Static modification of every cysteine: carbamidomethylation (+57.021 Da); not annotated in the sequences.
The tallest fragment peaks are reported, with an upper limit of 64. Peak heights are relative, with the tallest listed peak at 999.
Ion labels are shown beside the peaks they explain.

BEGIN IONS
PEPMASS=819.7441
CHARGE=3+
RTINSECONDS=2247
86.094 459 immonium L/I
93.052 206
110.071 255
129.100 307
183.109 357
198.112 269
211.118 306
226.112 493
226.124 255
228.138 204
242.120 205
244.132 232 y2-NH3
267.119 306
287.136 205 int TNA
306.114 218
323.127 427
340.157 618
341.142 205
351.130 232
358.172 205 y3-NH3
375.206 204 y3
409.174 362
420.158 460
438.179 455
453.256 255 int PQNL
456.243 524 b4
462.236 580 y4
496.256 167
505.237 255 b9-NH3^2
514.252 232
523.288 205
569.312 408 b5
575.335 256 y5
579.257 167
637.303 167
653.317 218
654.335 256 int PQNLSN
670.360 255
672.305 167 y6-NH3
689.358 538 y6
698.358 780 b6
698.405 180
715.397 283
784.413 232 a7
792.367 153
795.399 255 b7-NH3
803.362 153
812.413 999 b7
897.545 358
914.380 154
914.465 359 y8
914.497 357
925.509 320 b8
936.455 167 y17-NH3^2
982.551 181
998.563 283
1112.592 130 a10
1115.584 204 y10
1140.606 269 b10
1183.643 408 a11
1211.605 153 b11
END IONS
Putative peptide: NRANLENLTNAMSNPQNLSNNK - 50%; NRANIENLTNAMSNPQNLSNNK - 50%
Leucine and isoleucine cannot be told apart here.
Observed mass: 2456.210 Da

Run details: Experimental condition: organism: Helicobacter pylori. The digest was prepared with trypsin.